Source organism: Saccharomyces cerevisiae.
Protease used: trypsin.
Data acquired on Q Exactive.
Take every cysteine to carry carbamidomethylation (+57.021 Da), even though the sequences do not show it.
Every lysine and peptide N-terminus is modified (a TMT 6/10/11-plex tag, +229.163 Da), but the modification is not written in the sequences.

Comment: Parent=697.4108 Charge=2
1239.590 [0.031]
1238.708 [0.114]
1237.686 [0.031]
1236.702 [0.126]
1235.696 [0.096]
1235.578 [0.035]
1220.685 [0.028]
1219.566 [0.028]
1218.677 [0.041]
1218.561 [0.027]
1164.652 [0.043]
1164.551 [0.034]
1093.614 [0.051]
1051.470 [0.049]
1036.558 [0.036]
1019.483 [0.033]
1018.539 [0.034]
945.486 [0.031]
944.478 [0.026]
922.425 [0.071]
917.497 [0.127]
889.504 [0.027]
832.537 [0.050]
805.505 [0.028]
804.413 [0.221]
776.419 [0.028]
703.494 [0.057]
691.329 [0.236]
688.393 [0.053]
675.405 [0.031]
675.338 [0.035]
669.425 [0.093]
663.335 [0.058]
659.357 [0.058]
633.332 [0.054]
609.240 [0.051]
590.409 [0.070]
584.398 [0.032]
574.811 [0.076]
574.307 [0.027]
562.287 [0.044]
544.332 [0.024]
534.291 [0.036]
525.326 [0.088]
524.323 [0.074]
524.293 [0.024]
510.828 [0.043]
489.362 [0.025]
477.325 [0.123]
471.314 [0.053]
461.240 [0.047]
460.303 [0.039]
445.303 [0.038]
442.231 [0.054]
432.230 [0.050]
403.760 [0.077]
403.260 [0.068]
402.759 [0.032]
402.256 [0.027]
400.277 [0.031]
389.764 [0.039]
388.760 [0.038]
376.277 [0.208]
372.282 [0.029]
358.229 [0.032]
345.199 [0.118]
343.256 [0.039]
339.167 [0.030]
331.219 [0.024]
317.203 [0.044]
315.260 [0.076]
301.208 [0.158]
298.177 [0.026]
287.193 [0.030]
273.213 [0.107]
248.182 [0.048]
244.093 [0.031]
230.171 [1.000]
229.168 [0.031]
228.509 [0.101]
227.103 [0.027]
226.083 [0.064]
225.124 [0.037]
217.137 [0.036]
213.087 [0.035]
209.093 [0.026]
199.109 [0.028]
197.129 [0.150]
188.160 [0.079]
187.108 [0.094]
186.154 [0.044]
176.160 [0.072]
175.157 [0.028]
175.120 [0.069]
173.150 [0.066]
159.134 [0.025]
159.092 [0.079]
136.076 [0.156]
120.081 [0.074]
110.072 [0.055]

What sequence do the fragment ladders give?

Taking the precursor at m/z 697.4108 with its charge of 2+, we get a neutral mass of 1392.807 Da.

y series read C-terminus first; origin at water plus a proton (19.018):
y1 376.277: +357.259 = K(+229.16)
y2 477.325: +101.048 = T
y3 590.409: +113.084 = L/I
y4 703.494: +113.085 = L/I
y5 832.537: +129.043 = E
y7 1093.614: +261.077 = possibly C(+57.02) + T, or M(+15.99) + N (order not shown)
End of the y ladder to MH+: 300.20 = A with the terminal +229.16

The b-ion series, read from the N-terminus, with a start of 1.007 (one proton):
b1 301.208: +300.201 = A with the terminal +229.16
b2 461.240: +160.032 = C(+57.02)
b3 562.287: +101.047 = T
b4 691.329: +129.042 = E
b5 804.413: +113.084 = L/I
b6 917.497: +113.084 = L/I
b7 1018.539: +101.042 = T
End of the b ladder to MH+ - H2O: 357.26 = K(+229.16)

This spectrum was matched to ACTELLTK, which has a computed mass of 1392.805 Da. Caveat: nothing in these steps tells L from I.

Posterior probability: 0.99
Fragment annotation:
230.171 → whole tag
691.329 → b4+
804.413 → b5+
376.277 → y1+
301.208 → b1+
917.497 → b6+
477.325 → y2+
273.213 → a1+
590.409 → y3+
663.335 → a4+
703.494 → y4+
1093.614 → y7+
832.537 → y5+
461.240 → b2+
562.287 → b3+
534.291 → a3+
1018.539 → b7+
776.419 → a5+
889.504 → a6+